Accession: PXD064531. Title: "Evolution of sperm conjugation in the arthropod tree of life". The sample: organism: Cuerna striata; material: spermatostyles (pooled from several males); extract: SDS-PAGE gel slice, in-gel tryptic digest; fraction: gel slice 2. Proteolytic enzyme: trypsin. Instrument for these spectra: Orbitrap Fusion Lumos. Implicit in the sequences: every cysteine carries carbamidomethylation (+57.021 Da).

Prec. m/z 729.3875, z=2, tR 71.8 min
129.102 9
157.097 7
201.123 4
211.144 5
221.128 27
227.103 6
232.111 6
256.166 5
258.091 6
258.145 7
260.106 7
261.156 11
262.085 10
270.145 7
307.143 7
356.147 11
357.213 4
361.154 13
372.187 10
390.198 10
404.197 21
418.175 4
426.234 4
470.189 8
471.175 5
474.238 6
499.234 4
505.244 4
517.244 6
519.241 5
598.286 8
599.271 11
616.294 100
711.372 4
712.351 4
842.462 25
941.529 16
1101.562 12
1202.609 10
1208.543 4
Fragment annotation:
a2 129.10
b2 157.10
internal VT 201.12
internal LP 211.14
internal PE 227.10
internal CV-CO 232.11
b3 256.17
internal GVT 258.15
internal CV 260.11
y2 261.16
internal TC 262.09
internal PEE 356.15
b4 357.21
internal VTC 361.15
y3-H2O 372.19
y3 390.20
internal GVTC 418.18
internal PEEN 470.19
internal TCVI 474.24
b5-H2O 499.23
b5 517.24
y4 519.24
y5-H2O 598.29
y5-NH3 599.27
y5 616.29
y6-NH3 712.35
y7 842.46
y8 941.53
y9 1101.56
y10 1202.61
Interpretation: VGVTCVILPEENK
Confidence: high
Formula: C63H108N16O21S
Calculated mass: 1456.7596 Da
Matched intensity: 79%
Bonds covered: 9 of 12
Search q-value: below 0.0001